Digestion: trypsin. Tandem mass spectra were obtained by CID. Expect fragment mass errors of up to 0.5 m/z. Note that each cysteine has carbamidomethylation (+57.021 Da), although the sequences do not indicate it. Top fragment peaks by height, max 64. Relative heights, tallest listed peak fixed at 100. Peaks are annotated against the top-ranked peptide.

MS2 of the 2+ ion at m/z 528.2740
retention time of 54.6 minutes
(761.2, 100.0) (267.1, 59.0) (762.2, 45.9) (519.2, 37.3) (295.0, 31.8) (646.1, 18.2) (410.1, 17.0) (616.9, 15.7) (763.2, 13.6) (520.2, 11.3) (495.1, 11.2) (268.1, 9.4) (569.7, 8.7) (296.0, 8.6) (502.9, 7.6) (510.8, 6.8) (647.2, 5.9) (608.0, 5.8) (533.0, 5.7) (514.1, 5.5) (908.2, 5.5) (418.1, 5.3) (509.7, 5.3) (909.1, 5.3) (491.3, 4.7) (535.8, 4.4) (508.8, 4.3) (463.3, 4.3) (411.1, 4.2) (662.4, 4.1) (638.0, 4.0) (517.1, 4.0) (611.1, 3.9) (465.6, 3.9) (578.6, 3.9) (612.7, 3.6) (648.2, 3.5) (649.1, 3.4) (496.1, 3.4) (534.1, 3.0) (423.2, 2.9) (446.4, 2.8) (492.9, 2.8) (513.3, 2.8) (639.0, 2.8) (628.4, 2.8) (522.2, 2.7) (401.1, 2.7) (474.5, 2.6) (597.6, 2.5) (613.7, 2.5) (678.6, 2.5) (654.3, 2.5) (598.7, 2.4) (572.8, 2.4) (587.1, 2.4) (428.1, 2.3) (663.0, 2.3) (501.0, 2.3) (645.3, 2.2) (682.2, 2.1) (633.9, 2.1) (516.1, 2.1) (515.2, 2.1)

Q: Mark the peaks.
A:
| m/z | ion |
|---|---|
| 267.1 | a2 or y5²⁺ |
| 295.0 | b2 |
| 410.1 | b3 |
| 411.1 | b3 iso1 |
| 418.1 | y4 |
| 495.1 | a4 |
| 516.1 | y5-NH3 |
| 519.2 | precursor-H2O²⁺ |
| 533.0 | y5 |
| 638.0 | b5 |
| 646.1 | y6 |
| 647.2 | y6 iso1 |
| 761.2 | y7 |
| 762.2 | y7 iso1 |
| 908.2 | y8 |

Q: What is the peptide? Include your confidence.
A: {"FFDLDATVK": 0.99}

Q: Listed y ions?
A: y4, y5, y6, y7 and y8.

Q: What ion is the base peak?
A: The signal at m/z 761.2 corresponds to y7, namely the last 7 residues (DLDATVK), charge 1+.